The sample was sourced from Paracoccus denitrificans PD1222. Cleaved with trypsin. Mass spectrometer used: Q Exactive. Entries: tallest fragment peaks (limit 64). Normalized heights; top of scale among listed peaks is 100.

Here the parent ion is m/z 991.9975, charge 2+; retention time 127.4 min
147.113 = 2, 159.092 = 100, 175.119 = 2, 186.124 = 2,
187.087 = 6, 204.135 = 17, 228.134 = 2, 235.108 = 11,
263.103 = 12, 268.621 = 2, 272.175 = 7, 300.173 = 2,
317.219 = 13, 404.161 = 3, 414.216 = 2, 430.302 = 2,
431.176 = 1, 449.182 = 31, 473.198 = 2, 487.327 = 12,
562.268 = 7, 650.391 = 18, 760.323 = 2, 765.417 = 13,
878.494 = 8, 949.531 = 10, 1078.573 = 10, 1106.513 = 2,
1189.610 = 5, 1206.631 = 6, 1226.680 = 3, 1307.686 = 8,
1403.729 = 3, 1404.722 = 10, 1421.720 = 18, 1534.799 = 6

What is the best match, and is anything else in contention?
DFWLNTQEALDYGLLGK
Certainty: confident

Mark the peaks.
147.113 [y1], 204.135 [y2], 317.219 [y3], 430.302 [y4], 487.327 [y5], 650.391 [y6], 765.417 [y7], 878.494 [y8], 949.531 [y9], 1078.573 [y10], 1206.631 [y11], 1307.686 [y12], 1421.720 [y13], 1534.799 [y14], 263.103 [b2], 449.182 [b3], 562.268 [b4], 186.124 [y2-H2O], 1189.610 [y11-NH3], 1403.729 [y13-H2O], 1404.722 [y13-NH3], 431.176 [b3-H2O], 760.323 [b6-NH3], 235.108 [a2], 228.134 [internal LN], 272.175 [internal WL-CO], 300.173 [internal WL], 414.216 [internal WLN], 473.198 [internal NTQE], 159.092 [W immonium]

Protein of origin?
ATP-dependent Clp protease proteolytic subunit (clpP, P54414), residues 174 to 190.